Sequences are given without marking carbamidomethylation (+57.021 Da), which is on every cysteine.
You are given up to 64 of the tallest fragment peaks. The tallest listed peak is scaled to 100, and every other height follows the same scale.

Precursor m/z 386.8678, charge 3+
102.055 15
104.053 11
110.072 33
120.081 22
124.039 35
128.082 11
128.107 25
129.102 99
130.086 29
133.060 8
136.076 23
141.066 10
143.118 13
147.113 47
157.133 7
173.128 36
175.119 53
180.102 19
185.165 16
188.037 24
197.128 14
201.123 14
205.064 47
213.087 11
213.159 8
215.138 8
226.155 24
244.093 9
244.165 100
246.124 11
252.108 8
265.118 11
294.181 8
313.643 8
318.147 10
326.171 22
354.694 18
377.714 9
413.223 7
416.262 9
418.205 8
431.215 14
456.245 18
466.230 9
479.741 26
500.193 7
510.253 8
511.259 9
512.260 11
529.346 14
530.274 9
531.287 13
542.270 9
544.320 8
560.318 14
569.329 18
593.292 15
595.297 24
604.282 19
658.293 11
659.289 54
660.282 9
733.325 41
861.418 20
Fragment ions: 418.205 y3 +RDQ, 604.282 y4 +W, 733.325 y5 +E, 861.418 y6 +K, 431.215 y6^2, 479.741 y7^2 +P, 201.123 b2 +VT, 244.093 y2-18, 173.128 a2, 102.055 imm E
Assignment: VTPKEWRDQ - almost certain
Precursor error: -1.2 ppm
Explained intensity: 16%
Bond coverage: 5 of 8
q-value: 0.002
Protein: Cytochrome c oxidase subunit 7B, mitochondrial (Cox7b, P56393)
Species: Mus musculus
Residues whose order the peaks leave open: V1-T2, R7-Q9

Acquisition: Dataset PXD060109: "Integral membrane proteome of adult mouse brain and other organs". The sample material stems from Mus musculus. Experimental condition: genotype: wild type; material: intestine; extract: integral membrane fraction (carbonate-extracted); time: adult. For digestion, trypsin was used.